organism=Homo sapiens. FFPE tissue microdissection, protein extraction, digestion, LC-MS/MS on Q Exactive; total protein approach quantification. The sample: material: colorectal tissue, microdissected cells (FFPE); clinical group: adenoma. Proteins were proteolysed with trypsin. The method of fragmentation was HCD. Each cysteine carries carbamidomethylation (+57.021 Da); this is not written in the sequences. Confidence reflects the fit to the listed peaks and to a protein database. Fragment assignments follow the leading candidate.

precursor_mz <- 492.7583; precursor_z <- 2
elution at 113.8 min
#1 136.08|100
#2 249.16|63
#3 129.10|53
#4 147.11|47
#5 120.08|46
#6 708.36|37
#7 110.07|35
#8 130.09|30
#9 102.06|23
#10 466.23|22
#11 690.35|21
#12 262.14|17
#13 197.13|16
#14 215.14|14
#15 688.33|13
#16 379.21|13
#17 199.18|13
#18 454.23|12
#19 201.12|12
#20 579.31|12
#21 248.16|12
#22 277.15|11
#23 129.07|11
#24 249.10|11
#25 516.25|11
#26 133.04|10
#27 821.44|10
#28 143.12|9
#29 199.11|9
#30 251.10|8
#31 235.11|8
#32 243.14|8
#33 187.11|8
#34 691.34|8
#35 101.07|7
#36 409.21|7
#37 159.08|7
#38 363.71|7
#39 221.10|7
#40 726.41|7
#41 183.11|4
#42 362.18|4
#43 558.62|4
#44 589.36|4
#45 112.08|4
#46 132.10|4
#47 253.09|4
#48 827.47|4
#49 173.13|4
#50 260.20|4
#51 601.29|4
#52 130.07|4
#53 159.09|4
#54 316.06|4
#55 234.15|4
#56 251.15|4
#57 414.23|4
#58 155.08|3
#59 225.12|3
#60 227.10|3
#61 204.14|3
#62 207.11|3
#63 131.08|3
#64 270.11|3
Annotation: 147.11 y1 +K, 262.14 y2 +D, 409.21 y3 +F, 466.23 y4 +G, 579.31 y5 +I, 708.36 y6 +E, 821.44 y7 +I, 277.15 b2 +YI, 129.10 y1-H2O, 130.09 y1-NH3, 690.35 y6-H2O, 249.16 a2, 215.14 internal IE-CO, 225.12 internal IE-H2O, 243.14 internal IE, 102.06 imm E, 120.08 imm F, 136.08 imm Y
Plausible peptides:
* YIEIGFDK	75%
* YIQ[Deamidated]IGFDK	10%
More than one peptide fits the precursor and some of the fragments.
Observed mass: 983.502 Da